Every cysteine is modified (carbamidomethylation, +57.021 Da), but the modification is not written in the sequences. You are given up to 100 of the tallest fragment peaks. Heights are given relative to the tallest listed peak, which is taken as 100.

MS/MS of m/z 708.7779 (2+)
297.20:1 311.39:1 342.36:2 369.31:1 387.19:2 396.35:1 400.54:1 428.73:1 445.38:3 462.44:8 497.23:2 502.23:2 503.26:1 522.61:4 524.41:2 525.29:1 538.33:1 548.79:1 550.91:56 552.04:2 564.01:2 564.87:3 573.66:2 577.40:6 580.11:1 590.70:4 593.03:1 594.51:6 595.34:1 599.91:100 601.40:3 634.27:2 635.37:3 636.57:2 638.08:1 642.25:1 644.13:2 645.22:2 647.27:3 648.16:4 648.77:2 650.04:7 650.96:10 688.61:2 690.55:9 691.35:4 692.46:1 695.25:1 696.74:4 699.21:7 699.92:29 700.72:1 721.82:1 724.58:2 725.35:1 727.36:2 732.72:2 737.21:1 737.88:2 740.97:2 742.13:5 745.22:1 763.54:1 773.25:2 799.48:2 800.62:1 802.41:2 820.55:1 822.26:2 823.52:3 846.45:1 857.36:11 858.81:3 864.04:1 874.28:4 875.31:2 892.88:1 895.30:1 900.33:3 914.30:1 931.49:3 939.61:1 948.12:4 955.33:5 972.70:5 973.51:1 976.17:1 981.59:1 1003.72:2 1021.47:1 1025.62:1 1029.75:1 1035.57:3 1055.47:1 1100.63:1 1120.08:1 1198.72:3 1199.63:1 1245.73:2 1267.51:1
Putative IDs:
1. MSPEDS[+79.9663]IDWTR, 85%
2. MS[+79.9663]PEDSIDWTR, 15%
PTMs: phosphorylation on S6
Calculated monoisotopic mass: 1415.5428 Da
Mass error: -1.1 ppm
Intensity explained: 57%
Backbone bonds with an ion: 5 of 10
Neutral mass: 1415.541 Da
Order not shown by the fragments: M1-S2, P3-E4, D5-S6, W9-R11
Annotation, assuming the first: 599.91: y9^2+, 550.91: y9-H3PO4^2+, 699.92: p-H2O^2+, 857.36: y6 or b8-H3PO4, 690.55: y5, 462.44: y3, 577.40: y4, 594.51: y10-H3PO4^2+, 972.70: y7, 691.35: y5 isotope, 1198.72: y9, 727.36: b6, 973.51: y7 isotope, 1199.63: y9 isotope

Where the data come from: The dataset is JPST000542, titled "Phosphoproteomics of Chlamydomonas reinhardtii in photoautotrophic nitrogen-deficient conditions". Recorded for this sample: organism: Chlamydomonas reinhardtii; material: cells; genotype: tar1-1 mutant; medium: photoautotrophic, nitrogen-deficient, air with 5% CO2. For digestion, trypsin was used. Measurements were performed with LTQ Orbitrap as the instrument. Fragment m/z values are accurate only to about 0.5.